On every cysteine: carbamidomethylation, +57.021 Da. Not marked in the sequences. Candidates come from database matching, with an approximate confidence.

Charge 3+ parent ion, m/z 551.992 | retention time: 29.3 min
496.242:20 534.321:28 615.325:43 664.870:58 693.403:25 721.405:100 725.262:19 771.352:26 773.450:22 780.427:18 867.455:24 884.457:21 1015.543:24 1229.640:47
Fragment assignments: 721.405 y13^2 | 664.870 y12^2 | 1229.640 y11 | 615.325 y11^2 | 1015.543 y9
Proposed peptide: IVIVDVDENRLAVAK
Match confidence: strong
Chemical formula: C73H128N20O23 | From protein: Sorbitol dehydrogenase (SDH, Q9FJ95) | Position in protein: 209-223 | Protein's organism: Arabidopsis thaliana | Measured neutral mass: 1652.954 Da | Order taken from the database: I1-V2, D5-V6, D7-K15

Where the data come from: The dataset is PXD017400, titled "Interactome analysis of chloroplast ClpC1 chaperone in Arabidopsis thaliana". The sample originates from Arabidopsis thaliana. Recorded for this sample: material: rosette leaf, StrepTactin affinity eluate. Protein cleavage by trypsin. The peptides were measured on Q Exactive.